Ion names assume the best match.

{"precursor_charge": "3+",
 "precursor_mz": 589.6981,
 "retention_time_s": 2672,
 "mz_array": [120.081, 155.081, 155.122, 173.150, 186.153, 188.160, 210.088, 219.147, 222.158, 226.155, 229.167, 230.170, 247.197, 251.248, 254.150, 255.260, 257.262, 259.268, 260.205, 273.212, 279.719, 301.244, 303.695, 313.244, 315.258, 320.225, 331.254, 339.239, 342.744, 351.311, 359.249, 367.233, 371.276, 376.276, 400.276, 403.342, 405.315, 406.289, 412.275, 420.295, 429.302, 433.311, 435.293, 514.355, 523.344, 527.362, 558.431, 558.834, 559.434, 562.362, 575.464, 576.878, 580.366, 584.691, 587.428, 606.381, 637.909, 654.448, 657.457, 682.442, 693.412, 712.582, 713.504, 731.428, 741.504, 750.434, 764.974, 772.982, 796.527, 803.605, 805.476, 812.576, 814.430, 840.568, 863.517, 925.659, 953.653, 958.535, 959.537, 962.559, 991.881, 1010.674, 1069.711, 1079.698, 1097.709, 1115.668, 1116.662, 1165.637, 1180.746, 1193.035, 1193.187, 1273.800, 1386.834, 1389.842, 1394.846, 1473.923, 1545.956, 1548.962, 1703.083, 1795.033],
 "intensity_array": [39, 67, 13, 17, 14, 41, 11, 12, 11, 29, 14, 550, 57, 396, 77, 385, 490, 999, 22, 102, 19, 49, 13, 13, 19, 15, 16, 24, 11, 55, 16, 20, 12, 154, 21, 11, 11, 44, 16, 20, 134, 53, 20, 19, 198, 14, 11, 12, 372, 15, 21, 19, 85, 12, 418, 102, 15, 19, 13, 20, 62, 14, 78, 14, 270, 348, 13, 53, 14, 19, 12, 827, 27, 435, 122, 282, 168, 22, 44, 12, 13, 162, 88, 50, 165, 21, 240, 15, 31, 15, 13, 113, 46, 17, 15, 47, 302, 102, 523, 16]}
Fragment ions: y1 +K(tmt) at 376.276; y2 +F at 523.344; y5 +GSM(ox) at 814.430; b1 +(tmt)-K(tmt) at 587.428; b2²⁺ +P at 342.744; b3 +G at 741.504; b4 +V at 840.568; b5 +I at 953.653; b6 +G at 1010.674; b7 +S at 1097.709; y1-NH3 at 359.249; y3-CH4SO at 606.381; y4-CH4SO at 693.412; y5-CH4SO at 750.434; y6-CH4SO at 863.517; y9-CH4SO at 1116.662; b4-NH3²⁺ at 412.275; b7-H2O at 1079.698; b8-CH4SO at 1180.746; a1 at 559.434; a3 at 713.504; a4 at 812.576; a5 at 925.659; a7 at 1069.711; int(PGV) at 254.150; int(PGVI) at 367.233; immonium F at 120.081; cleaved tag at 230.170
Peptide: (tmt)-K(tmt)PGVIGSM(ox)FK(tmt)
Match confidence: high
PTMs: a TMT 6/10/11-plex tag on the N-terminus, a TMT 6/10/11-plex tag on K1, oxidation on M8 and a TMT 6/10/11-plex tag on K10 | Elemental formula: C73[13C]12H142N15[15N]3O19S | Monoisotopic mass: 1766.0733 Da | Precursor mass error: -0.5 ppm | Cleavages seen: 9 of 9 | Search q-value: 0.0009 | From protein: Late embryogenesis abundant protein ECP63-like domain-containing protein (KIW84_031478, A0A9D4XRX4) | Residues: 77-86 | Organism: Pisum sativum | Observed mass: 1766.072 Da | Order not shown by the fragments: none

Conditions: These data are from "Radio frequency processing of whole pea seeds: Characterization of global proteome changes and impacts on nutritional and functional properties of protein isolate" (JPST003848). The sample was taken from Lathyrus oleraceus subsp. oleraceus. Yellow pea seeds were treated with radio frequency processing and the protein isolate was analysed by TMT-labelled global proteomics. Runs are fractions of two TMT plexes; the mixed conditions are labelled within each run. Experimental condition: material: seed protein isolate. Protease for the digest: trypsin. The spectra were recorded on Q Exactive.